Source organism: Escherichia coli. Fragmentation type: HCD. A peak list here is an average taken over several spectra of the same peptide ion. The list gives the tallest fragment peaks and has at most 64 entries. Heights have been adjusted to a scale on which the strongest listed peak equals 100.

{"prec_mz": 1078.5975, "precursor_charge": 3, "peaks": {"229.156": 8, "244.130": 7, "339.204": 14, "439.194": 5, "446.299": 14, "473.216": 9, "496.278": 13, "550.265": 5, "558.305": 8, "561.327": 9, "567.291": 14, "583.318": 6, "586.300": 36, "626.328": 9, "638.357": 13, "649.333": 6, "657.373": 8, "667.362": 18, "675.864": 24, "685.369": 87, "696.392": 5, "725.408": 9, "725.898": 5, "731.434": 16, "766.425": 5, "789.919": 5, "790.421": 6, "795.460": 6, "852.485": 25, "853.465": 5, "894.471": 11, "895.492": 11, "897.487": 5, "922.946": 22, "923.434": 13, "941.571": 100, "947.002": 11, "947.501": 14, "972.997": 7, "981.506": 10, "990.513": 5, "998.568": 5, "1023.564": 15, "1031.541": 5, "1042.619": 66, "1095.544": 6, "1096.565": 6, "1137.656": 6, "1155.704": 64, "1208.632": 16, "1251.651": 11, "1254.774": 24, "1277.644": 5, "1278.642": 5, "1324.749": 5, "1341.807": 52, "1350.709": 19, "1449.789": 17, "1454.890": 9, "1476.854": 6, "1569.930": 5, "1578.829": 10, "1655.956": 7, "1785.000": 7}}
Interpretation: SFTHLVPLQGGNVVESNLSVLTPLGLDSLVK
Estimated probability: 99%
Also possible: none close
Monoisotopic mass: 3232.7707 Da; Explained intensity: 77%; Order not shown by the fragments: S1-H4, P7-Q9, G10-N12, S16-N17, P23-L24, G25-L26, S28-K31
Peak assignments:
ion	m/z
y(4)	446.299
y(5)	561.327
y(7)	731.434
y(9)	941.571
y(10)	1042.619
y(11)	1155.704
y(12)	1254.774
y(13)	1341.807
y(14)	1454.890
y(16)	1655.956
y(17)	1785.000
y(26)++	1324.749
b(4)	473.216
b(5)	586.300
b(6)	685.369
b(9)	1023.564
b(12)	1251.651
b(12)++	626.328
b(13)	1350.709
b(13)++	675.864
b(14)	1449.789
b(15)	1578.829
b(15)++	789.919
b(18)++	947.002
b(19)++	990.513
y(2)-NH3	229.156
b(6)-H2O	667.362
b(19)-H2O++	981.506
b(20)-NH3++	1031.541
a(5)	558.305
a(6)	657.373
PLQ internal	339.204
PLGLD internal	496.278
PLQGGN internal	567.291
PLGLDS internal	583.318
b(15)++ iso1	790.421
b(18)++ iso1	947.501